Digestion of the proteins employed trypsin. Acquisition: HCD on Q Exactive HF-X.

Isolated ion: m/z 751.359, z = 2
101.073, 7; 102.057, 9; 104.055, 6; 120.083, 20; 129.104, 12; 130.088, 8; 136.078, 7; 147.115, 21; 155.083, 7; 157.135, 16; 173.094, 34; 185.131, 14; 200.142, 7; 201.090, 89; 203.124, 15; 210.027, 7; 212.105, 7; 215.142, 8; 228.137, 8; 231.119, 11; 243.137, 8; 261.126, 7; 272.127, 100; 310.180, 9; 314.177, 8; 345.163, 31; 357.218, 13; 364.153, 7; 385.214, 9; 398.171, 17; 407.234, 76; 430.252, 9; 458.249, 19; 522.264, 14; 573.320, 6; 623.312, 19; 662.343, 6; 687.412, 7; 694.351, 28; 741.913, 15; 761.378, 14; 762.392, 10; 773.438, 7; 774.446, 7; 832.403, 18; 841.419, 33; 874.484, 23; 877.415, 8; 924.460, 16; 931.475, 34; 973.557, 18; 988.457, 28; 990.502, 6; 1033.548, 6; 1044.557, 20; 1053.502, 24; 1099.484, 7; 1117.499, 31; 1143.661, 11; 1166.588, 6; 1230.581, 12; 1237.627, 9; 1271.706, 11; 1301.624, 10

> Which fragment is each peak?
147.115 -> y1, 310.180 -> y2, 407.234 -> y3, 522.264 -> y4, 623.312 -> y5, 694.351 -> y6, 841.419 -> y7, 988.457 -> y8, 1117.499 -> y9, 1230.581 -> y10, 1301.624 -> y11, 201.090 -> b2, 272.127 -> b3, 385.214 -> b4, 129.104 -> y1-H2O, 130.088 -> y1-NH3, 924.460 -> y8-CH4SO, 1053.502 -> y9-CH4SO, 1099.484 -> y9-H2O, 1166.588 -> y10-CH4SO, 1237.627 -> y11-CH4SO, 173.094 -> a2, 357.218 -> a4, 157.135 -> internal-AL-CO, 185.131 -> internal-AL, 215.142 -> internal-LE-CO, 243.137 -> internal-LE, 261.126 -> internal-PY, 314.177 -> internal-EAL, 102.057 -> Imm-E, 104.055 -> Imm-M, 120.083 -> Imm-F, 136.078 -> Imm-Y

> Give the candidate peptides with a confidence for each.
AEALEM(+15.99)FATDPYK
Confidence: high
Apparently also in the isolation window: MVNLIVASHGDFAK, charge 2, m/z 751.40; its peaks: 231.119 -> b2, 345.163 -> b3, 458.249 -> b4, 832.403 -> y8, 931.475 -> y9, 1044.557 -> y10